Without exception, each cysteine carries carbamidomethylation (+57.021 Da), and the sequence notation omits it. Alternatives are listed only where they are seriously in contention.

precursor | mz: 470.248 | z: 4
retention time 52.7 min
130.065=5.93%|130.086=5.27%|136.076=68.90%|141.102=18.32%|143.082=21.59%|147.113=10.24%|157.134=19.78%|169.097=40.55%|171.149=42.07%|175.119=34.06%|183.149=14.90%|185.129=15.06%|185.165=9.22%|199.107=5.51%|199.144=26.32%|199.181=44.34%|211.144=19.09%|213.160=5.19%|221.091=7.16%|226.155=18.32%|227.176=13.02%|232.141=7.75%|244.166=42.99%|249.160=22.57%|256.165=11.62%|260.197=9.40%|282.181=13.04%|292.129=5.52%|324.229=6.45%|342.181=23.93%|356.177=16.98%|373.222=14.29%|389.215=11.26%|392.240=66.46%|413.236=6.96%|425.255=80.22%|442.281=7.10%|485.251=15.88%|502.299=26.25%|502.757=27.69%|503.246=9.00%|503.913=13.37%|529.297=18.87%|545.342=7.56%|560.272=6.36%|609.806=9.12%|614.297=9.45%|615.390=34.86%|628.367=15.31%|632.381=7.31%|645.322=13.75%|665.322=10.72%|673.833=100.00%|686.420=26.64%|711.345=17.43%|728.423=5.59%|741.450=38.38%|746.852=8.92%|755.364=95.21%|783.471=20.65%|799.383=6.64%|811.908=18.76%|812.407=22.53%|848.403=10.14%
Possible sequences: {"AALLYGAVDRHPEFYR": "99%"}
Modifications: none
Elemental formula: C87H128N24O23
Theoretical neutral mass: 1876.9584 Da
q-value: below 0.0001
Source protein: Phosphoserine aminotransferase (serC, Q1D2L9)
Protein positions: 272-287
Species: Myxococcus xanthus
Neutral mass: 1876.963 Da
Order taken from the database: F14-Y15
Annotated peaks: 175.119 is y(1) | 485.251 is y(3) | 614.297 is y(4) | 711.345 is y(5) | 356.177 is y(5) 2+ | 848.403 is y(6) | 502.757 is y(7) 2+ | 560.272 is y(8) 2+ | 609.806 is y(9) 2+ | 645.322 is y(10) 2+ | 673.833 is y(11) 2+ | 755.364 is y(12) 2+ | 503.913 is y(12) 3+ | 811.908 is y(13) 2+ | 143.082 is b(2) | 256.165 is b(3) | 665.322 is y(11)-NH3 2+ | 746.852 is y(12)-NH3 2+ | 292.129 is int. YGA | 136.076 is Imm-Y | 812.407 is y(13) 2+ isotope

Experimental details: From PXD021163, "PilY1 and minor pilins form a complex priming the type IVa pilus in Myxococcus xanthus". Taxonomy: Myxococcus xanthus DK 1622. Sample conditions: strain: DK1622 derivative. Enzyme: trypsin. Data were collected on Q Exactive.